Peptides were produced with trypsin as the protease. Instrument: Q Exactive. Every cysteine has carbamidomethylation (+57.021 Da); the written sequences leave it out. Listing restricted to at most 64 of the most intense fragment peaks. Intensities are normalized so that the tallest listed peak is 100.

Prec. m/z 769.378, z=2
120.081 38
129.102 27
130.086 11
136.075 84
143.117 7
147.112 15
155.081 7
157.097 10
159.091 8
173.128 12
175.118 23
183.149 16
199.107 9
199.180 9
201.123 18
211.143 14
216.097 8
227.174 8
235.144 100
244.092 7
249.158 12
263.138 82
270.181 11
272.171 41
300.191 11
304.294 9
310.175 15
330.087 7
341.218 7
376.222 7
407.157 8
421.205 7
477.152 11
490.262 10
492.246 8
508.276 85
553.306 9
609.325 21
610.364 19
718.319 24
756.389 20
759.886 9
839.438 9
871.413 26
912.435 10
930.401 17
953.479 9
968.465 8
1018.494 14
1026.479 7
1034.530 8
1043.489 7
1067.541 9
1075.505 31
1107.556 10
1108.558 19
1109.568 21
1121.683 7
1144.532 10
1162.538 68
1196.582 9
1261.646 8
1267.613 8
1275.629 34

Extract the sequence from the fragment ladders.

Neutral mass 1536.741 Da (precursor m/z 769.378, 2+).

Starting from water plus a proton (19.018), the y series reads from the C-terminus:
y1 147.112: +128.094 = K
y2 310.175: +163.063 = Y
y4 508.276: +198.101 = a gap (could be P + T, in either order)
y5 609.325: +101.049 = T
y6 756.389: +147.064 = F
y7 871.413: +115.024 = D
y8 1018.494: +147.081 = F
y9 1075.505: +57.011 = G
y10 1162.538: +87.033 = S
y11 1275.629: +113.091 = L/I
Delta mass, final y ion to intact peptide (MH+): 262.12 = a gap (could be V + Y, in either order)

b ions, from the N-terminus, starting at a proton (1.007):
b2 263.138: +262.131 = a gap (could be V + Y, in either order)
b3 376.222: +113.084 = L/I

Sequence with mass gaps: [262.131]LSGFDFT[198.101]YK. Mass does not tell L from I, so L stands for either.

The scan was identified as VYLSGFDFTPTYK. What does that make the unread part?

262.131: VY, 262.132 by calculation
198.101: PT, 198.100 by calculation
Total: 1536.750 Da calculated, 1536.741 Da from the precursor.

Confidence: 99%
Fragment assignments:
Imm-F	120.081
y1-H2O	129.102
y1-NH3	130.086
Imm-Y	136.075
y1	147.112
int LS-CO	173.128
int TP	199.107
int LS	201.123
a2	235.144
b2	263.138
y2	310.175
b3	376.222
int SGFD	407.157
int YLSG	421.205
y4-H2O	490.262
y4	508.276
y5	609.325
y6	756.389
y7	871.413
y8	1018.494
y9	1075.505
y10-H2O	1144.532
y10	1162.538
y11	1275.629